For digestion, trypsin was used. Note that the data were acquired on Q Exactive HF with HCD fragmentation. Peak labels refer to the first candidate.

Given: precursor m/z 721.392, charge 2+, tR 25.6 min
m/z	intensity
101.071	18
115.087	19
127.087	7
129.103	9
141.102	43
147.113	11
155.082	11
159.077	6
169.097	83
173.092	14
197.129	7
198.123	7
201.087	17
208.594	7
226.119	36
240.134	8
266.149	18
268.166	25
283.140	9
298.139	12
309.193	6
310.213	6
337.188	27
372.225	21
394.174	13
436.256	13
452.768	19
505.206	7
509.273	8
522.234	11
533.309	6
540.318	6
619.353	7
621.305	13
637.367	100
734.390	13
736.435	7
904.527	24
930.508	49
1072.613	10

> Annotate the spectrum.
y1 +K: 147.11
y3 +SC[Carbamidomethyl]: 394.17
y4 +Q: 522.23
y5 +V: 621.31
y6 +L: 734.39
y8 +PV: 930.51
b2 +AS: 159.08
y1-18: 129.10
y4-17: 505.21
immonium Q: 101.07

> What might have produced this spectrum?
  ASAGPQPVLVQSC[Carbamidomethyl]K (probable, 90%)
Likely co-fragmented peptide: AEPAPAPAVPPAPQK (2+, m/z 720.90): b2 201.09, b3 298.14, y3 372.23, y5 540.32, y6 637.37, y7 736.44, y9 904.53, y11 1072.61